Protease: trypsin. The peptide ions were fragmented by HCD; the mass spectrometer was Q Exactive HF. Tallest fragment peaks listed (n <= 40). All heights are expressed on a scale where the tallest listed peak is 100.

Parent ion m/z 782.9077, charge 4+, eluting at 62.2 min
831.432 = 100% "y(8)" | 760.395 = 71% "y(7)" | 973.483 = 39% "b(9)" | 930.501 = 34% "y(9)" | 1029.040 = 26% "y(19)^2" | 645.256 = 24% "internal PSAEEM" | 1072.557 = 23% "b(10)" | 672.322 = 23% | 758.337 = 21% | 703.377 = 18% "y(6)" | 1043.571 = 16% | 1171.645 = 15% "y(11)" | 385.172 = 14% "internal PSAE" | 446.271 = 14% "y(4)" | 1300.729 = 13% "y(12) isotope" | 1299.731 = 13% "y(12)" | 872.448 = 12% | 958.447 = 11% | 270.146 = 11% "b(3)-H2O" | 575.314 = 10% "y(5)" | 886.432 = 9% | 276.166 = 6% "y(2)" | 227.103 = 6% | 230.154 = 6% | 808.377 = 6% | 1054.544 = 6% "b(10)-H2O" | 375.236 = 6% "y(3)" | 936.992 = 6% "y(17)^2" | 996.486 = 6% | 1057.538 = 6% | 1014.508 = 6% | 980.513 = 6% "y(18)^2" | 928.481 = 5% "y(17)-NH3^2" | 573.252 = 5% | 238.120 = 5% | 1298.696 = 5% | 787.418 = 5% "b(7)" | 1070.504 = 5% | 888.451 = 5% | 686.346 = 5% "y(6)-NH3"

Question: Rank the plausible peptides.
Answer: {"LSSIKEEEGVPSAEEMIKQLVAGQEAVTR": "confident"}

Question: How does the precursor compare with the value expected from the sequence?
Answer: Calculated m/z 782.9091 implies an error of -1.7 ppm.

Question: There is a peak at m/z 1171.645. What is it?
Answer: The peak at m/z 1171.645 comes from y(11), that is, the last 11 residues (QLVAGQEAVTR), charge 1+.

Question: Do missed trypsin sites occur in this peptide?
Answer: Uncut after K5 and K18; total 2.

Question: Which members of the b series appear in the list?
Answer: b7, b9 and b10.